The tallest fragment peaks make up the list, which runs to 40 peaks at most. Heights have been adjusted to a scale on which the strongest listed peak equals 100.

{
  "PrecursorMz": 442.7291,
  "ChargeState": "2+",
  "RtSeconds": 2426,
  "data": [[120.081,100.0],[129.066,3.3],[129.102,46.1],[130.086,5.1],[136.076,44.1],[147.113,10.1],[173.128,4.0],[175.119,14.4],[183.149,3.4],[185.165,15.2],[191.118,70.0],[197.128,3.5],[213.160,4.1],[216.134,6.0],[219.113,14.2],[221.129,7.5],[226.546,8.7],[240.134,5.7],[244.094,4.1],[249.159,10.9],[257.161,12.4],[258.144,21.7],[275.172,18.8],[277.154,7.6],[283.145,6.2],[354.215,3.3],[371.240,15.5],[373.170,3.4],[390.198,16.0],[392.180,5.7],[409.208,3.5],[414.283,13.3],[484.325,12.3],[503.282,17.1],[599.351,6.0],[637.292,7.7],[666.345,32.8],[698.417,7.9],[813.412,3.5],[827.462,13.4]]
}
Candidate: AFYLDQK (near certain)
Calculated monoisotopic mass: 883.4440 Da
Mass error: -0.4 ppm
Cleavages seen: 6 of 6
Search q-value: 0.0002
Source protein: Cell division protein FtsI/penicillin-binding protein 2 (Ferpe_1430, H9UDA8)
Residues: 348-354
Organism: Fervidobacterium pennivorans
Measured neutral mass: 883.444 Da
Order not fixed by the main ion series: none
What each peak is:
- 147.113: y1
- 275.172: y2
- 390.198: y3
- 503.282: y4
- 666.345: y5
- 813.412: y6
- 219.113: b2
- 129.102: y1-H2O
- 130.086: y1-NH3
- 257.161: y2-H2O
- 258.144: y2-NH3
- 373.170: y3-NH3
- 191.118: a2
- 244.094: internal DQ
- 249.159: internal YL-CO
- 277.154: internal YL
- 392.180: internal YLD
- 120.081: Imm-F
- 136.076: Imm-Y

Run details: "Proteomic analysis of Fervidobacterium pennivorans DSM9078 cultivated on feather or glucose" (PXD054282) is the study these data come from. Species of origin: Fervidobacterium pennivorans DSM 9078. Experimental condition: strain: DSM 9078; genome: CP003260. Digestion: trypsin. The experiment used Orbitrap Exploris 480 as its mass spectrometer.